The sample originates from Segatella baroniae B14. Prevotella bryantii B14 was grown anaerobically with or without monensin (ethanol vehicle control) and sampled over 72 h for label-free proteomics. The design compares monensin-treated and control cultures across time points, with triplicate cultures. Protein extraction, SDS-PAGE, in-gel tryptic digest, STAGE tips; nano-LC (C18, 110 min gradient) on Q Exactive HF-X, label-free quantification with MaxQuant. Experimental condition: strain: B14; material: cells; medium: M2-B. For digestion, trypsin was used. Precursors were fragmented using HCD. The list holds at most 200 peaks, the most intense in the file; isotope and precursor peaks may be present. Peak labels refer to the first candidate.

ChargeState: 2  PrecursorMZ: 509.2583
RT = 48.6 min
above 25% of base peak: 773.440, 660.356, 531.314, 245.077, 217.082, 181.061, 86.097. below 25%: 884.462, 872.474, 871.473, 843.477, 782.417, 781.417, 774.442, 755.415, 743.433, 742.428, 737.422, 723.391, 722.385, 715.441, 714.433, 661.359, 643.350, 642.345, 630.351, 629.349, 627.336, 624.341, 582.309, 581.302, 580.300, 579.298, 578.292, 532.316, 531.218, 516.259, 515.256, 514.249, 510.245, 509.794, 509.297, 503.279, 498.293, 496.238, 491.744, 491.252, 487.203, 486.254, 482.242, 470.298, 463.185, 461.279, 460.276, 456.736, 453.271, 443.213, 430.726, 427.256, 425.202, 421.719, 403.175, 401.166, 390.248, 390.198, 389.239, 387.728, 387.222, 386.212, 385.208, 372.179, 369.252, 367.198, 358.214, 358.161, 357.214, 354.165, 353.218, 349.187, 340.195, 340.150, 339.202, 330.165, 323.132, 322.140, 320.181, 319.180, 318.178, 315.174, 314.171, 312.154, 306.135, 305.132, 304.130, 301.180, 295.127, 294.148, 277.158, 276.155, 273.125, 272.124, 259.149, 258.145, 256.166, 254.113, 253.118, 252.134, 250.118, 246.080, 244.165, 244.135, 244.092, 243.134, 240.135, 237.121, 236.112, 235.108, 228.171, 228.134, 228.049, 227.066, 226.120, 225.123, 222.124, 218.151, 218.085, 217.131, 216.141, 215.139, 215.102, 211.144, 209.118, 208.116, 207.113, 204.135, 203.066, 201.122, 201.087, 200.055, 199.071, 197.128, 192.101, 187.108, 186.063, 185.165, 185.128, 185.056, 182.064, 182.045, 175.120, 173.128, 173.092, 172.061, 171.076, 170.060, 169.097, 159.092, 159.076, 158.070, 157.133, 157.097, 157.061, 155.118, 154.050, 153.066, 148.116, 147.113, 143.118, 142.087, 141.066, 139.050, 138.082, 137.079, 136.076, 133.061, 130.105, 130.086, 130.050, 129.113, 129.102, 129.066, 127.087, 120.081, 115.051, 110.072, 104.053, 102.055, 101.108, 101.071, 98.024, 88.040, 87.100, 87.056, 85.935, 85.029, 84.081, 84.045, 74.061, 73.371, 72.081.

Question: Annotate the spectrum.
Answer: y1 +K at 147.11, y2 +E at 276.16, y3 +I at 389.24, y4 +A at 460.28, y5 +A at 531.31, y6 +E at 660.36, y7 +L at 773.44, y7^2 at 387.22, b2 +DE at 245.08, b3 +L at 358.16, b4 +E at 487.20, y1-H2O at 129.10, y1-NH3 at 130.09, y2-H2O at 258.15, y6-H2O at 642.35, b2-H2O at 227.07, b3-H2O at 340.15, a1 at 88.04, a2 at 217.08, a3 at 330.17, internal-AI-CO at 157.13, internal-EA-CO at 173.09, internal-AI at 185.13, internal-EA at 201.09, internal-EL-CO at 215.14, internal-EL-H2O at 225.12, internal-EL at 243.13, internal-EAA-H2O at 254.11, internal-AAI at 256.17, internal-EAA at 272.12, internal-LEA at 314.17, internal-ELE-H2O at 354.17, internal-ELE at 372.18, internal-LEAA at 385.21, internal-ELEA at 443.21, immonium E-H2O at 84.05, immonium K-NH3 at 84.08, immonium L/I at 86.10, immonium K at 101.11, immonium E at 102.06, immonium L/I M+1 at 87.10, y1 M+1 at 148.12, internal-EL-CO M+1 at 216.14, a2 M+1 at 218.09, internal-EL M+1 at 244.14, b2 M+1 at 246.08, y2-H2O M+1 at 259.15, internal-EAA M+1 at 273.13, y2 M+1 at 277.16, internal-LEA M+1 at 315.17, internal-LEAA M+1 at 386.21, y4 M+1 at 461.28, y5 M+1 at 532.32, y6-H2O M+1 at 643.35, y6 M+1 at 661.36, y7 M+1 at 774.44

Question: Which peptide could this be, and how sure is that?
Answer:
* DELEAAIEK, 99%